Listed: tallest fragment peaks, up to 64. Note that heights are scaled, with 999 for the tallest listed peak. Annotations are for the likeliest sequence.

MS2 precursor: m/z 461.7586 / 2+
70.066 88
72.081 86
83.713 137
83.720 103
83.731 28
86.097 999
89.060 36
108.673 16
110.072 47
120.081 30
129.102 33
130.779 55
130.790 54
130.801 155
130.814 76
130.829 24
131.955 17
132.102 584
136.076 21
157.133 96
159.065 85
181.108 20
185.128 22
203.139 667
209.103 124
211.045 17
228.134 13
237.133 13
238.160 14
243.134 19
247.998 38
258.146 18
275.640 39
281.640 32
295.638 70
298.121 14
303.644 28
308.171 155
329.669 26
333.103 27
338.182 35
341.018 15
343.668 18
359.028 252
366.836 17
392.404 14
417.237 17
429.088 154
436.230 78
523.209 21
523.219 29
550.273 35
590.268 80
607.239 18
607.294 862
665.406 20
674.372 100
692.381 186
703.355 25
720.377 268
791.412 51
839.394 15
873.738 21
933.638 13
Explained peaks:
- 132.102: y1+
- 203.139: y2+
- 209.103: b2+
- 308.171: b3+
- 436.230: b4+
- 550.273: b5+
- 275.640: b5++
- 607.294: b6+
- 720.377: b7+
- 791.412: b8+
- 185.128: y2-H2O+
- 590.268: b6-NH3+
- 295.638: b6-NH3++
- 703.355: b7-NH3+
- 181.108: a2+
- 692.381: a7+
- 228.134: internal VQ
- 237.133: internal HV
- 72.081: imm(V)
- 86.097: imm(L/I)
- 110.072: imm(H)
Proposed peptides:
- AHVQNGIAL: 0.99
Elemental formula: C40H67N13O12; Monoisotopic mass: 921.5032 Da; Bonds covered: 7 of 8; Residues whose order the peaks leave open: A1-H2

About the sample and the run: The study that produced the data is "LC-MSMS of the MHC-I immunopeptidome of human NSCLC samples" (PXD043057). Sample origin: Homo sapiens. Recorded for this sample: material: lung tumor tissue; clinical group: non-small cell lung carcinoma; extract: MHC class I immunoprecipitation (W6/32), eluted peptides. There was no protease digestion in this experiment. Tandem mass spectra were obtained on orbitrap.